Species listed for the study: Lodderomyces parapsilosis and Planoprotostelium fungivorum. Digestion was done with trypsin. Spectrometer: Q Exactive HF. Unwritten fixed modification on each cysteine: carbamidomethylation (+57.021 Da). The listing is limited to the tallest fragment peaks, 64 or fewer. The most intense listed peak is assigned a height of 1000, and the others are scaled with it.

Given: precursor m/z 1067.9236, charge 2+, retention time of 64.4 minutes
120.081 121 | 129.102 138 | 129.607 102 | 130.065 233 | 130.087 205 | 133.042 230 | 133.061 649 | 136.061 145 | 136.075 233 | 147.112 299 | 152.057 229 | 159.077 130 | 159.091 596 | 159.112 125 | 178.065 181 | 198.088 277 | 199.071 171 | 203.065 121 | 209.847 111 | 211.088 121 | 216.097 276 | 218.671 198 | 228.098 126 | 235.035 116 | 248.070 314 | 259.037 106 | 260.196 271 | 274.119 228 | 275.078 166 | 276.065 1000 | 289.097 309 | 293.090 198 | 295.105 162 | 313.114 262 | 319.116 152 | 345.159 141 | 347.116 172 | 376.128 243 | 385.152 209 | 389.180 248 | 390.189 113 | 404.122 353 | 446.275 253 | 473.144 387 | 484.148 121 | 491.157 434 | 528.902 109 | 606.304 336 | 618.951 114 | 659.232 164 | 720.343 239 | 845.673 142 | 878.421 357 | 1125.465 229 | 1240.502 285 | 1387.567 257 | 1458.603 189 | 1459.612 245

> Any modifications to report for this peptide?
No modifications to list.

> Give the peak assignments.
120.081 (immonium F), 129.102 (y1-H2O), 130.087 (y1-NH3), 133.042 (immonium C(cam)), 147.112 (y1), 159.077 (int GT), 159.091 (immonium W), 198.088 (int QS-H2O), 203.065 (int DS), 216.097 (int QS), 248.070 (a2), 260.196 (y2), 274.119 (int SW), 275.078 (int NC), 276.065 (b2), 289.097 (int CQ), 347.116 (int CW), 376.128 (a3), 404.122 (b3), 446.275 (y3), 473.144 (b4-H2O), 491.157 (b4), 606.304 (y4), 659.232 (b5-H2O), 720.343 (y5), 878.421 (y7), 1125.465 (y9), 1240.502 (y10), 1387.567 (y11), 1458.603 (y12), 1459.612 (y12 iso1)

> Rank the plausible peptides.
DCQSWAFDSCGTNCWLK
ID confidence: 99%